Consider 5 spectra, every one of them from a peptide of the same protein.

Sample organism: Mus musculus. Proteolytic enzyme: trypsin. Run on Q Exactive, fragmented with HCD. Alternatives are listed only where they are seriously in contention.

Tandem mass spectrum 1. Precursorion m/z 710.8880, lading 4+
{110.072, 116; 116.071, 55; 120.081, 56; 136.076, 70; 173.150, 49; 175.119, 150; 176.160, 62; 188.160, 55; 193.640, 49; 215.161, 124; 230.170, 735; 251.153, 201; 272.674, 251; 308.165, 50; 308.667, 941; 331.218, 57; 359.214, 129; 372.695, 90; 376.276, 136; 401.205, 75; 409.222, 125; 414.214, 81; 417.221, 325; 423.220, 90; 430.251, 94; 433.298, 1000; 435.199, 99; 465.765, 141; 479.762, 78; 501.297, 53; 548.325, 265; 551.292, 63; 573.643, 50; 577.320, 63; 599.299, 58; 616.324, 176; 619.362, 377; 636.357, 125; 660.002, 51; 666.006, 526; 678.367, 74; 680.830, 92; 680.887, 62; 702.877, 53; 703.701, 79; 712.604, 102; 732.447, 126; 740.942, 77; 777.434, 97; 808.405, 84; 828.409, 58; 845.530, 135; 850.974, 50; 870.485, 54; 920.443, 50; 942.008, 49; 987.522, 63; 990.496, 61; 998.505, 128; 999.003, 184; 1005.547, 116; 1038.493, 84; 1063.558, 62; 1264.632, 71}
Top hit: (tmt)-RDDQTLE(me)SGDK(tmt)YDIIADGK(tmt) (confidence 90%)
Identified fragments: 433.30 y2, 308.67 b3^2+, 230.17 intact tag, 666.01 b13^3+, 619.36 y4, 548.33 y3, 251.15 b2^2+, 999.00 b13^2+ isotope, 616.32 b3, 376.28 y1, 845.53 y6, 998.51 b13^2+, 732.45 y5, 636.36 internal-DK(tmt)Y, 680.83 b10^2+, 423.22 b5^2+, 372.70 b4^2+, 414.21 b5-H2O^2+, 703.70 b14^3+, 479.76 b6^2+, 740.94 y9^2+, 401.21 internal-LE(me)SG, 136.08 Y immonium, 551.29 b7^2+, 828.41 b5-NH3, 599.30 b3-NH3, 870.49 y12^2+, 501.30 b2, 193.64 b1^2+, 942.01 y13^2+

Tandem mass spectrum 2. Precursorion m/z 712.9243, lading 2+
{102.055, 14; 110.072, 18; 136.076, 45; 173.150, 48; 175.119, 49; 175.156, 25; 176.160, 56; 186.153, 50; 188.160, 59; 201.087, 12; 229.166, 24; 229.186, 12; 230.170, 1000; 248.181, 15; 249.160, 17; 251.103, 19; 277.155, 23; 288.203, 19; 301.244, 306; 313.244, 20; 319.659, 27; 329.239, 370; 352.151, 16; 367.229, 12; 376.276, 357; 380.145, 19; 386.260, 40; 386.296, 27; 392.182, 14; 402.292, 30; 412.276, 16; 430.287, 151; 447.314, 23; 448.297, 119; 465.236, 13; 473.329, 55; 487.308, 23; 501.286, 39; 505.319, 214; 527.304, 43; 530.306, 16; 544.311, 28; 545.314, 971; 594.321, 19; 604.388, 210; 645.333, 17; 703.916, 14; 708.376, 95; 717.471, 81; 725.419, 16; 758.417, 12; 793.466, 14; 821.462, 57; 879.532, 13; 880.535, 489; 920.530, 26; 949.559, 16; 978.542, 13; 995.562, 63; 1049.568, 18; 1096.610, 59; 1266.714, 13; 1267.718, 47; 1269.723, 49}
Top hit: (tmt)-VTN(deam)YIVEK(tmt) (confidence 99%)
Identified fragments: 230.17 intact tag, 545.31 b3, 880.54 y5, 329.24 b1, 376.28 y1, 301.24 a1, 505.32 y2, 604.39 y3, 430.29 b2, 708.38 b4, 717.47 y4, 995.56 y6, 1096.61 y7, 821.46 b5, 136.08 Y immonium, 527.30 b3-H2O, 402.29 a2, 920.53 b6, 277.16 internal-YI, 487.31 y2-H2O, 380.15 internal-TN(deam)Y, 1049.57 b7, 249.16 internal-YI-CO, 412.28 b2-H2O, 703.92 p-H2O^2+, 102.06 E immonium, 793.47 a5, 392.18 internal-N(deam)YI, 978.54 y6-NH3

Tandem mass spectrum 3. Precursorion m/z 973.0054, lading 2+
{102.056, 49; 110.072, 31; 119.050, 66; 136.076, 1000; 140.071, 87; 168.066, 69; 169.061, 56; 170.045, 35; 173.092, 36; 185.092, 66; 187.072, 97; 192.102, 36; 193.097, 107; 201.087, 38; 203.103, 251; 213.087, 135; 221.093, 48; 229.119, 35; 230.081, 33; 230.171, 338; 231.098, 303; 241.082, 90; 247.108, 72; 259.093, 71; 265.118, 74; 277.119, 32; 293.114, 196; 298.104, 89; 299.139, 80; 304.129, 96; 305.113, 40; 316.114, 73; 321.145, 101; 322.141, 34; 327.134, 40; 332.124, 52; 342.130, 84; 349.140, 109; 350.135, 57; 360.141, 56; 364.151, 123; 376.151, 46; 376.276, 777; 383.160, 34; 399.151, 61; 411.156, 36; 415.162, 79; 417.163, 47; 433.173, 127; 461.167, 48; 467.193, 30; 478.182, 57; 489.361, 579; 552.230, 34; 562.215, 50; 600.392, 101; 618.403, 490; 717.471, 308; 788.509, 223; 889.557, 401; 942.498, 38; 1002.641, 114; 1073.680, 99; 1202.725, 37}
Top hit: TEEGYYEAITAVELK(tmt) (confidence 99%)
Identified fragments: 136.08 Y immonium, 376.28 y1, 489.36 y2, 618.40 y3, 889.56 y6, 230.17 intact tag, 717.47 y4, 231.10 b2, 203.10 a2, 788.51 y5, 293.11 internal-YE, 213.09 b2-H2O, 364.15 internal-YEA, 1002.64 y7, 193.10 internal-GY-CO, 600.39 y3-H2O, 1073.68 y8, 187.07 internal-EG, 241.08 internal-EE-H2O, 298.10 internal-EEG-H2O, 342.13 b3-H2O, 299.14 internal-YY-CO, 265.12 internal-YE-CO, 316.11 internal-EEG, 259.09 internal-EE, 399.15 b4-H2O, 350.14 internal-EGY, 360.14 b3, 169.06 internal-EG-H2O, 332.12 internal-EGY-H2O, 562.22 b5-H2O, 102.06 E immonium, 221.09 internal-GY, 417.16 b4, 327.13 internal-YY, 201.09 internal-EA, 1202.73 y9, 173.09 internal-TA, 229.12 internal-VE

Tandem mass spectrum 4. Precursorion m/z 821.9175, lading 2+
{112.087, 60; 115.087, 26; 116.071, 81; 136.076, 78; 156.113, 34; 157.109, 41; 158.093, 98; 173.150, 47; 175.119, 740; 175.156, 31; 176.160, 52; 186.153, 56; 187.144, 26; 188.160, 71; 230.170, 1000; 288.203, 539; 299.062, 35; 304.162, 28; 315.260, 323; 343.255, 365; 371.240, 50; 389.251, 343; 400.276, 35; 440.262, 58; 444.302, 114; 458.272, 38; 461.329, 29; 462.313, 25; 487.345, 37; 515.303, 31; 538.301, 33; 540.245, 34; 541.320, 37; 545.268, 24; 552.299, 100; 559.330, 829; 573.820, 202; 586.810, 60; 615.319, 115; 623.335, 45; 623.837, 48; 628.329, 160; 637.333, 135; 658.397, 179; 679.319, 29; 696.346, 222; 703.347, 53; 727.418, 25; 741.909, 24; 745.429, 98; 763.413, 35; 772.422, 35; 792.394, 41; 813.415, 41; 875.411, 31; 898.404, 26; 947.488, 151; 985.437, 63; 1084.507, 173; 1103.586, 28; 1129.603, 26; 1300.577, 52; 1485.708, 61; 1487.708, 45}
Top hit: (tmt)-ITDVSSDRC(triox)TIR (confidence 90%)
Identified fragments: 230.17 intact tag, 559.33 b3, 175.12 y1, 288.20 y2, 343.26 b1, 389.25 y3, 315.26 a1, 696.35 y5, 658.40 b4, 1084.51 y9, 947.49 b7, 444.30 b2, 552.30 b8^2+, 745.43 b5, 158.09 y1-NH3, 985.44 y8, 112.09 R-NH3 immonium, 1300.58 y11, 371.24 y3-H2O, 157.11 y1-H2O, 541.32 b3-H2O, 540.25 y4, 679.32 y5-NH3, 1103.59 b8, 898.40 y7, 727.42 b5-H2O

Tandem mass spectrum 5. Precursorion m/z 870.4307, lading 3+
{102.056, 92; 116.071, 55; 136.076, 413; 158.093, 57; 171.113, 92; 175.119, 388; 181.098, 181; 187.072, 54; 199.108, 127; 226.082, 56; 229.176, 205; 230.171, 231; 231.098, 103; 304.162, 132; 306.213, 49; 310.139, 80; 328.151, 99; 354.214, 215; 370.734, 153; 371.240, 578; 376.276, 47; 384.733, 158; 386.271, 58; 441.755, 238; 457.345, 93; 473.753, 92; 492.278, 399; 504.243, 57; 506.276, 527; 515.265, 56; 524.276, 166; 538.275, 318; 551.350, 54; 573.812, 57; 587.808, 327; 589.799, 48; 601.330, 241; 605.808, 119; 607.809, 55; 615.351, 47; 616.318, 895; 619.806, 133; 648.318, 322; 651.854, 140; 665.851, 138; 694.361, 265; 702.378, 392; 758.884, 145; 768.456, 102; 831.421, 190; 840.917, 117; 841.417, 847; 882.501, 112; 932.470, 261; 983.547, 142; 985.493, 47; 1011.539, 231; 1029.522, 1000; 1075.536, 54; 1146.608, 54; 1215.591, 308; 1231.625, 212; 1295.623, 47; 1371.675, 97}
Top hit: (tmt)-RVM(ox)AENEYGVGEPTETTEPVR (confidence 99%)
Identified fragments: 1029.52 y9, 371.24 y3, 136.08 Y immonium, 702.38 y6, 175.12 y1, 648.32 b9^2+, 538.28 b7^2+, 1215.59 y11, 932.47 y8, 601.33 y5, 230.17 intact tag, 1011.54 b7-CH4SO, 354.21 y3-NH3, 1231.63 b9-CH4SO, 831.42 y7, 181.10 internal-PT-H2O, 619.81 b8^2+, 199.11 internal-PT, 882.50 b6-CH4SO, 231.10 internal-TE, 768.46 b5-CH4SO, 328.15 internal-EPT, 1371.68 y13, 457.35 a2, 171.11 internal-PT-CO, 102.06 E immonium, 473.75 b6^2+, 310.14 internal-EPT-H2O, 386.27 b1, 158.09 y1-NH3, 515.27 y9^2+, 187.07 internal-GE, 1075.54 b7, 615.35 b3-NH3, 1295.62 b9

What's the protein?
Titin (Ttn, A2ASS6).